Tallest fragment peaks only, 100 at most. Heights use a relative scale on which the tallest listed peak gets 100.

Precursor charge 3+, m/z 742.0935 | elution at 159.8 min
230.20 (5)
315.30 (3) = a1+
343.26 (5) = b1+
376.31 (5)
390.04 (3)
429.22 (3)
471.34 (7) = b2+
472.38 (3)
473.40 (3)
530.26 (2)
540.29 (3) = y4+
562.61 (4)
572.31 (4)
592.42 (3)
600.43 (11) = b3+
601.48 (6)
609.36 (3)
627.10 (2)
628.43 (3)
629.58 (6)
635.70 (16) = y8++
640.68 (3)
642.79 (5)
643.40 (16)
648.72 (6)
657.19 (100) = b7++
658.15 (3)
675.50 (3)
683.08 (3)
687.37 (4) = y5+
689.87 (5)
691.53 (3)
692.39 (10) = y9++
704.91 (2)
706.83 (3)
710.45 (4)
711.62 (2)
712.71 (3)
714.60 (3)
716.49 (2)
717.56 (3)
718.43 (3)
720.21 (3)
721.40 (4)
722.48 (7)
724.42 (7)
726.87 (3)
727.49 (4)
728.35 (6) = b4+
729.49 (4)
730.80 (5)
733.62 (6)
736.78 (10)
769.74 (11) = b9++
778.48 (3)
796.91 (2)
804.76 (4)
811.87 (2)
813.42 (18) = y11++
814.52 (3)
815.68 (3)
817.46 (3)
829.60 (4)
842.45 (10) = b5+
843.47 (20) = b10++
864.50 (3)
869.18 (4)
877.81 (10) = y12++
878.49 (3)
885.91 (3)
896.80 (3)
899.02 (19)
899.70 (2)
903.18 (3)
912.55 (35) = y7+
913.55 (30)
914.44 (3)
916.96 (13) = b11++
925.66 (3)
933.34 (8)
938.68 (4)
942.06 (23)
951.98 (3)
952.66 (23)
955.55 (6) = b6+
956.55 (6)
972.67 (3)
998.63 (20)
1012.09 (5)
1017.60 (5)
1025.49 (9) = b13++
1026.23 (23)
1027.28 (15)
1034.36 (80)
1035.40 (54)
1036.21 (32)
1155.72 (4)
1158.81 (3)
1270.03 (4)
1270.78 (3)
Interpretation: [TMT6plex]-LQEQNIK[TMT6plex]PQFFAFR
Estimated probability: 99%
Molecular formula: C99[13C]8H164N24[15N]2O25
Calculated mass: 2223.2570 Da
Source protein: TBC1 domain family member 13 (TBC1D13, Q9NVG8)
Species: Homo sapiens
Observed mass: 2223.259 Da

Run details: Taxonomy: Homo sapiens. Sample conditions: run type: fraction series; strain: Jurkat; material: cells; health: T-cell acute lymphoblastic leukemia cell line; time: 4 hours; tmt channels: vehicle (DMSO) x3, ALV1 1 µM, ALV2 1 µM; fraction: 21. The peptides come from proteins digested with trypsin. Run on Orbitrap Fusion Lumos, fragmented with CID. Fragment m/z values are accurate only to about 0.5.